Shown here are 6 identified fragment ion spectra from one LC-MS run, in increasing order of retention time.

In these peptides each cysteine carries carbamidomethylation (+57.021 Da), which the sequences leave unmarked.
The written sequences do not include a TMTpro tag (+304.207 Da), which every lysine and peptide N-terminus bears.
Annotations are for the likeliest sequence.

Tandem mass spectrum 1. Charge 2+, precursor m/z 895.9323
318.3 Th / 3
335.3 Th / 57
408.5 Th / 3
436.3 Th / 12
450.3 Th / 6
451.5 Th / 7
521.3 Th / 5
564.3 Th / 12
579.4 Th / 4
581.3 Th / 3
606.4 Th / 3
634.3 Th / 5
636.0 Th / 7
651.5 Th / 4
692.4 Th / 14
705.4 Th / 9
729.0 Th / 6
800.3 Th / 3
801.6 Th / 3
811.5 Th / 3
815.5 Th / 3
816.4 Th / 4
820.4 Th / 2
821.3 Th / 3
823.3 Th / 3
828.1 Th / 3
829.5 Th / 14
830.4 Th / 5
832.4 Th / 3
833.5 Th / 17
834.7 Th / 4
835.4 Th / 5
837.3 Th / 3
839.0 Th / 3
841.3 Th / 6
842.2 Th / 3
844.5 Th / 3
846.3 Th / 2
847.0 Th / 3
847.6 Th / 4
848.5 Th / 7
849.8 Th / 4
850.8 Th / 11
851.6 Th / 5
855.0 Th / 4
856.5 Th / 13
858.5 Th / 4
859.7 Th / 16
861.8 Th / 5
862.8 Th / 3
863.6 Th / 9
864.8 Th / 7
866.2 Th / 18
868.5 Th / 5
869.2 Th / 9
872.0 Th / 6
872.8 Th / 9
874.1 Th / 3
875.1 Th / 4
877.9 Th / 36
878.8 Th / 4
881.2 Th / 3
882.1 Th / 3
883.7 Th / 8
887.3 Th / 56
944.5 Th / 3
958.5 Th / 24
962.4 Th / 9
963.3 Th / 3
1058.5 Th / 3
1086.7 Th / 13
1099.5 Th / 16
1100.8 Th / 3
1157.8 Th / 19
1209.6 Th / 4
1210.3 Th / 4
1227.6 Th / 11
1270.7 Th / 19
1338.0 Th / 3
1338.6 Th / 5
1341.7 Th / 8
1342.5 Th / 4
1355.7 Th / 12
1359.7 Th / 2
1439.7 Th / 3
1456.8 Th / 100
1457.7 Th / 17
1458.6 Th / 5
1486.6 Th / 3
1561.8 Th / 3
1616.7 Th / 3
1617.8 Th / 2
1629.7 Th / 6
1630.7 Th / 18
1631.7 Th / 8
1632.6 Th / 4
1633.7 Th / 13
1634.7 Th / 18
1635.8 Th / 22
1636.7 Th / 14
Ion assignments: 335.3 -> y2 +CR; 450.3 -> y3 +D; 521.3 -> y4 +A; 634.3 -> y5 +L; 705.4 -> y6 +A; 833.5 -> y7 +Q; 962.4 -> y8 +E; 1099.5 -> y9 +H; 1227.6 -> y10 +Q; 1355.7 -> y11 +Q; 436.3 -> b1 +M; 564.3 -> b2 +Q; 692.4 -> b3 +Q; 829.5 -> b4 +H; 958.5 -> b5 +E; 1086.7 -> b6 +Q; 1157.8 -> b7 +A; 1270.7 -> b8 +L; 1341.7 -> b9 +A; 1456.8 -> b10 +D; 1616.7 -> b11 +C; 815.5 -> y7-H2O; 816.4 -> y7-NH3; 944.5 -> y8-H2O; 1209.6 -> y10-H2O; 1338.6 -> y11-NH3; 811.5 -> b4-H2O; 1439.7 -> b10-NH3; 887.3 -> p-H2O 2+; 830.4 -> b4 iso1; 963.3 -> y8 iso1; 1342.5 -> b9 iso1; 1457.7 -> b10 iso1; 1617.8 -> b11 iso1
Possible sequences:
* MQQHEQALADCR [99%]
Chemical formula: C66[13C]7H120N22[15N]2O24S2 | Intensity explained: 54% | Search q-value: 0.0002

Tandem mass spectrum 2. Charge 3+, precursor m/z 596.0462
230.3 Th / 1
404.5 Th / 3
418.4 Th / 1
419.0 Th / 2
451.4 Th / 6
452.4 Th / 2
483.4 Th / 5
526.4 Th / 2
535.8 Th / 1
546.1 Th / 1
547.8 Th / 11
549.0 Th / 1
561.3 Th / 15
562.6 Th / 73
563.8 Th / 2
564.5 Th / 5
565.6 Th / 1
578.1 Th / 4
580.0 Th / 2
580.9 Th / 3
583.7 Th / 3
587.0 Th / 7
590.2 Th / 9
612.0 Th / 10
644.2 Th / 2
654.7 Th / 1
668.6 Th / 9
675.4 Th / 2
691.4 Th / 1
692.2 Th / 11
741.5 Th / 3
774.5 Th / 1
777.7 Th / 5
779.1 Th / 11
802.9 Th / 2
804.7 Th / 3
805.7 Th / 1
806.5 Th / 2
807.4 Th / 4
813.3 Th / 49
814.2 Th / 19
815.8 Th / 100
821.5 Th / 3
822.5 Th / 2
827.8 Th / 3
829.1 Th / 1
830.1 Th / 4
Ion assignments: 451.4 -> y1 +K; 564.5 -> y2 +L; 821.5 -> y4 +EQ; 692.2 -> y6 2+ +KE; 404.5 -> b1 +V; 419.0 -> b2 2+ +K; 483.4 -> b3 2+ +E; 547.8 -> b4 2+ +E; 612.0 -> b5 2+ +Q; 668.6 -> b6 2+ +L; 590.2 -> p-H2O 3+; 452.4 -> y1 iso1; 565.6 -> y2 iso1; 822.5 -> y4 iso1
Possible sequences:
* VKEEQLK [85%]
* LKEDQIK [5%]
Another sequence also explains some of the peaks.
Chemical formula: C62[13C]21H143N13[15N]6O22 | Intensity explained: 19% | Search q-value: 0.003

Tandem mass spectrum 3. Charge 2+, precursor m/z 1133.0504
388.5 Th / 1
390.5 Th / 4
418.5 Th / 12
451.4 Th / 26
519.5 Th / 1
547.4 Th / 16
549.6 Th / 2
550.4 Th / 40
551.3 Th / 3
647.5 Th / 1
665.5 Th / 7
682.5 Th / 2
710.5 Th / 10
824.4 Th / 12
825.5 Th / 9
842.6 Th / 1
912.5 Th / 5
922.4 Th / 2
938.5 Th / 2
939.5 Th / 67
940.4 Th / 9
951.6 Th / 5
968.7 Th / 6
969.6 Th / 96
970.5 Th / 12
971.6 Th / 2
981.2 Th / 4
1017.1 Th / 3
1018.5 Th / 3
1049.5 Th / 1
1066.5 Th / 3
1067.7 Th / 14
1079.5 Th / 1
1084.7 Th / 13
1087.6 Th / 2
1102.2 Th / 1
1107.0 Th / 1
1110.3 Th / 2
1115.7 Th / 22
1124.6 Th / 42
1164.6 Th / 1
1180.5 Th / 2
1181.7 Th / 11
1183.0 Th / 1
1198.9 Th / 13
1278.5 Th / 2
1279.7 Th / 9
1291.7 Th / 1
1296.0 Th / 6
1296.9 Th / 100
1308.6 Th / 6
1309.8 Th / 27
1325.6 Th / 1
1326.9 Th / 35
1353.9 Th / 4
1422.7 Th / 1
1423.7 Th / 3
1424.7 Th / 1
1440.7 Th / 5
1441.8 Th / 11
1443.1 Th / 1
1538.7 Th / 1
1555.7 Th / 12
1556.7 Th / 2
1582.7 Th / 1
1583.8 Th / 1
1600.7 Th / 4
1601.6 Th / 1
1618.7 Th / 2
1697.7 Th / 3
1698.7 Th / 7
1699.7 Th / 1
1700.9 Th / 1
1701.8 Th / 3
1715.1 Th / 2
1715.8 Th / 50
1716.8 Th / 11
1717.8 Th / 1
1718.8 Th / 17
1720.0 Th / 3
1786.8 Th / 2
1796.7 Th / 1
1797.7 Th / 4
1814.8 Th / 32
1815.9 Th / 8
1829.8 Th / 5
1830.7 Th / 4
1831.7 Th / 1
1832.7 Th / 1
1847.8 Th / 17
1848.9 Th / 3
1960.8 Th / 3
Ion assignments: 451.4 -> y1 +K; 550.4 -> y2 +V; 665.5 -> y3 +D; 825.5 -> y4 +C; 912.5 -> y5 +S; 969.6 -> y6 +G; 1084.7 -> y7 +D; 1326.9 -> y9 +QN; 1441.8 -> y10 +D; 1555.7 -> y11 +N; 1718.8 -> y12 +Y; 1847.8 -> y13 +E; 418.5 -> b1 +I; 547.4 -> b2 +E; 710.5 -> b3 +Y; 824.4 -> b4 +N; 939.5 -> b5 +D; 1067.7 -> b6 +Q; 1181.7 -> b7 +N; 1353.9 -> b9 +DG; 1440.7 -> b10 +S; 1600.7 -> b11 +C; 1715.8 -> b12 +D; 1814.8 -> b13 +V; 951.6 -> y6-H2O; 1066.5 -> y7-H2O; 1308.6 -> y9-H2O; 1701.8 -> y12-NH3; 1829.8 -> y13-H2O; 1279.7 -> b8-NH3; 1422.7 -> b10-H2O; 1582.7 -> b11-H2O; 1697.7 -> b12-H2O; 1698.7 -> b12-NH3; 1797.7 -> b13-NH3; 390.5 -> a1; 682.5 -> a3; 551.3 -> y2 iso1; 940.4 -> b5 iso1; 970.5 -> y6 iso1; 1556.7 -> y11 iso1; 1583.8 -> b11-H2O iso1; 1601.6 -> b11 iso1; 1699.7 -> b12-NH3 iso1; 1716.8 -> b12 iso1; 1720.0 -> y12 iso1; 1815.9 -> b13 iso1; 1830.7 -> y13-H2O iso1; 1848.9 -> y13 iso1
Possible sequences:
* IEYNDQNDGSCDVK [99%]
Chemical formula: C82[13C]14H151N21[15N]4O35S | Intensity explained: 70% | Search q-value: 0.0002

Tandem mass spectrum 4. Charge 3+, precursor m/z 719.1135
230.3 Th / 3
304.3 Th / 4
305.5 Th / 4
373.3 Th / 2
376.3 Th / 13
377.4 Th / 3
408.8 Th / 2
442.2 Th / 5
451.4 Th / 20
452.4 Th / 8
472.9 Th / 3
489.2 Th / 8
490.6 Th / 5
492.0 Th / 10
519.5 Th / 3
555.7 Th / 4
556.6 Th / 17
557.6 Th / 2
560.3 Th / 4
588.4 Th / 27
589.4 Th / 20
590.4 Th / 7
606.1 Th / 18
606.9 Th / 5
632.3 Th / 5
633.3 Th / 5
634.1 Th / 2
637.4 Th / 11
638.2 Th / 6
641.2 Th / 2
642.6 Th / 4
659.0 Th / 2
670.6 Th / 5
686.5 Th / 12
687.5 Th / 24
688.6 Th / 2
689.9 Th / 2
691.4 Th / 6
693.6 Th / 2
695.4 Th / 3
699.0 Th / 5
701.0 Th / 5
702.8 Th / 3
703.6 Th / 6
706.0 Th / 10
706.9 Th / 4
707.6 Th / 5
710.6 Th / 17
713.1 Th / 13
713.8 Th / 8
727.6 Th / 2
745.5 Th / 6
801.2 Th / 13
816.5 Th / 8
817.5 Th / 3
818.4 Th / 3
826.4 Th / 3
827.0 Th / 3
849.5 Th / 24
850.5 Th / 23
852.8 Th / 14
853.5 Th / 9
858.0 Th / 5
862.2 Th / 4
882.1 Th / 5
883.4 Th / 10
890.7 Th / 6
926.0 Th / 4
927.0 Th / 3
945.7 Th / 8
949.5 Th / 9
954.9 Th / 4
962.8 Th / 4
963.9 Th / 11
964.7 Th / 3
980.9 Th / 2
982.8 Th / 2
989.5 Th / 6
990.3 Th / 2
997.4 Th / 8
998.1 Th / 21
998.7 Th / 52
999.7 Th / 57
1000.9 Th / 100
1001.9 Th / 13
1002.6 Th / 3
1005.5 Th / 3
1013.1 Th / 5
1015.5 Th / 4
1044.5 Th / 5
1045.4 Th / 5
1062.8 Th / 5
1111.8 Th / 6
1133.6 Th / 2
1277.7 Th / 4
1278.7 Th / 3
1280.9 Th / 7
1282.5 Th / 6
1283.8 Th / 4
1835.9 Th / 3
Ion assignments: 451.4 -> y1 +K; 883.4 -> y2 +K; 982.8 -> y3 +V; 492.0 -> y3 2+; 1111.8 -> y4 +E; 556.6 -> y4 2+; 606.1 -> y5 2+ +V; 670.6 -> y6 2+ +E; 706.0 -> y7 2+ +A; 890.7 -> y10 2+ +QQL; 376.3 -> b1 +A; 632.3 -> b3 +QQ; 745.5 -> b4 +L; 816.5 -> b5 +A; 408.8 -> b5 2+; 945.7 -> b6 +E; 852.8 -> b10 2+; 588.4 -> y10-H2O 3+; 727.6 -> b4-H2O; 713.1 -> p-H2O 3+; 377.4 -> b1 iso1; 452.4 -> y1 iso1; 817.5 -> b5 iso1
Possible sequences:
* AQQLAEVEVKK [99%]
Chemical formula: C78[13C]21H170N18[15N]6O27 | Intensity explained: 24% | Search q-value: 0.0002

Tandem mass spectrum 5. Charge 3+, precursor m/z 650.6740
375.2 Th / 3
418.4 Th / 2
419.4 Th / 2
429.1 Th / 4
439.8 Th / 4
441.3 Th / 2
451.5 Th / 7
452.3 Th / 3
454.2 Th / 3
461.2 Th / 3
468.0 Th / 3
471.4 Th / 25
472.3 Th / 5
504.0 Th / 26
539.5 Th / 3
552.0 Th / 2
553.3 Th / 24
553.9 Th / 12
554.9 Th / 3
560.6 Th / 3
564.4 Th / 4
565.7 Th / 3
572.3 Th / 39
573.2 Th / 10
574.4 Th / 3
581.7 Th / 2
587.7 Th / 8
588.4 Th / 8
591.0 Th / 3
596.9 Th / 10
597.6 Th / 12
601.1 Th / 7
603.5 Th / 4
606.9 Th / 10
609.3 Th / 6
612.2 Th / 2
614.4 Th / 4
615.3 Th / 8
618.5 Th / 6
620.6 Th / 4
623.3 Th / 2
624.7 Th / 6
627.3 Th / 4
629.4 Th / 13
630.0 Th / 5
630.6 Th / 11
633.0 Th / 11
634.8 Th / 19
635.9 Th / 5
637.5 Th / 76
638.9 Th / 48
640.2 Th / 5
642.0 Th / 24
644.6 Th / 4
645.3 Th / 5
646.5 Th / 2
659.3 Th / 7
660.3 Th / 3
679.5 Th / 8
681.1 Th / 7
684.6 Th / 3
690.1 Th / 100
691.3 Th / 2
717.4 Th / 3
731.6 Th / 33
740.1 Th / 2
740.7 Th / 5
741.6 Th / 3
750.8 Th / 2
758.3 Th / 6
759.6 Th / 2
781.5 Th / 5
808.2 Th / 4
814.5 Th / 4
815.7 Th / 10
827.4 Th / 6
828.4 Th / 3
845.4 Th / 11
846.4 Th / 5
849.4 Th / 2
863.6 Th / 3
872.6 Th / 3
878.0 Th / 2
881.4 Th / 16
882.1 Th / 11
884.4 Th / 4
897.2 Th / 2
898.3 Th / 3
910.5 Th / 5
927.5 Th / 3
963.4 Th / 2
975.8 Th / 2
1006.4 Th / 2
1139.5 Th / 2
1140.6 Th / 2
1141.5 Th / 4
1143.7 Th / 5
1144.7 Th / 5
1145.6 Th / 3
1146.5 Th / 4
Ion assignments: 471.4 -> y5; 572.3 -> y6 +T; 659.3 -> y7 +S; 758.3 -> y8 +V; 845.4 -> y9 +S; 1143.7 -> y13; 679.5 -> b4; 1006.4 -> b8; 504.0 -> b8 2+; 553.3 -> b9 2+ +V; 596.9 -> b10 2+ +S; 690.1 -> b12 2+ +VS; 881.4 -> b16 2+; 637.5 -> b11-H2O 2+; 731.6 -> b13-H2O 2+; 472.3 -> y5 iso1; 573.2 -> y6 iso1; 660.3 -> y7 iso1; 846.4 -> y9 iso1; 1144.7 -> y13 iso1
Possible sequences:
* EASSQAGAVSVSTPNAGL [99%]
Chemical formula: C75[13C]7H137N21[15N]2O31 | Intensity explained: 49% | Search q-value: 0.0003

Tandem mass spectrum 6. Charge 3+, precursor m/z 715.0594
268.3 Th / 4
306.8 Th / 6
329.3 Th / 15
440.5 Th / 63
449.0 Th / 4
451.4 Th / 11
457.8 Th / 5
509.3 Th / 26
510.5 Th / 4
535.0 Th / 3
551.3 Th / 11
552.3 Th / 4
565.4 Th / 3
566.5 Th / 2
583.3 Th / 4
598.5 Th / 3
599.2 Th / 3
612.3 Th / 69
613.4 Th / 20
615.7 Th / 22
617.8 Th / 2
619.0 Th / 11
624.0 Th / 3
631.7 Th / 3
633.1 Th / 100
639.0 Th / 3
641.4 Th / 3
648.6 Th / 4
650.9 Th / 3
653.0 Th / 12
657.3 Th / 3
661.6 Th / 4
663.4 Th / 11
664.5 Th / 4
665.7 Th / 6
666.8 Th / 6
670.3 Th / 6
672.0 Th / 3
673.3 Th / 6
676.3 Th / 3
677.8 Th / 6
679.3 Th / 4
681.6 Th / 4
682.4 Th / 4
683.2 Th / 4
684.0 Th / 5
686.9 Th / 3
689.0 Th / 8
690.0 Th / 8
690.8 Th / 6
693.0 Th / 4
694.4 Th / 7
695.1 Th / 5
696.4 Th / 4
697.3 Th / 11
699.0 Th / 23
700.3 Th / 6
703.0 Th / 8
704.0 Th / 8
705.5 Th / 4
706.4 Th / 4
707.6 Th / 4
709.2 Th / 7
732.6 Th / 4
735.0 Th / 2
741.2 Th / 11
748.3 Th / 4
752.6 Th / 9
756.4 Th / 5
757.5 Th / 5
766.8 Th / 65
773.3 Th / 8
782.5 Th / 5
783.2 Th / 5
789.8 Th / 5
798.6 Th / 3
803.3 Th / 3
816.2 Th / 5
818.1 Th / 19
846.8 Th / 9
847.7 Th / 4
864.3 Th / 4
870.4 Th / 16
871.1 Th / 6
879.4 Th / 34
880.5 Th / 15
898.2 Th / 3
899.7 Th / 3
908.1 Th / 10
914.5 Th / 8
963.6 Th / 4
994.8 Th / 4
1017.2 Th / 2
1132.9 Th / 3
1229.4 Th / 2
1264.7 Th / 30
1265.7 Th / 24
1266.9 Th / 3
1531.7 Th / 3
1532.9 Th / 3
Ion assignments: 329.3 -> y3 +PGR; 612.3 -> y6 +PGE; 782.5 -> y8 +GL; 879.4 -> y9 +P; 440.5 -> y9 2+; 615.7 -> y13 2+; 741.2 -> y16 2+ +PPG; 818.1 -> y18 2+ +PG; 509.3 -> b2 +GF; 663.4 -> b4 +PG; 914.5 -> b7 +PPG; 583.3 -> b10 2+ +PPG; 1264.7 -> b11 +V; 633.1 -> b11 2+; 766.8 -> b14 2+ +PGL; 908.1 -> b17 2+ +PGE; 510.5 -> b2 iso1; 613.4 -> y6 iso1; 664.5 -> b4 iso1; 880.5 -> y9 iso1; 1265.7 -> b11 iso1
Possible sequences:
* GFPGPPGPPGVPGLPGEPGR [90%]
Chemical formula: C93[13C]7H152N24[15N]2O26 | Intensity explained: 58% | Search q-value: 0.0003

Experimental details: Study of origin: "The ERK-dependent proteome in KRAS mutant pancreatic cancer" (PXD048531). The analysed material came from Homo sapiens. Conditions of this sample: material: cultured cells; health: pancreatic ductal adenocarcinoma (KRAS mutant); extract: total peptides (global proteome); multiplexed conditions: SCH772984 1 uM vs vehicle (DMSO), 1 h and 24 h; fraction: 8. The proteins underwent trypsin digestion. Acquired on Orbitrap Fusion Lumos with CID. Expect fragment mass errors of up to 0.5 m/z.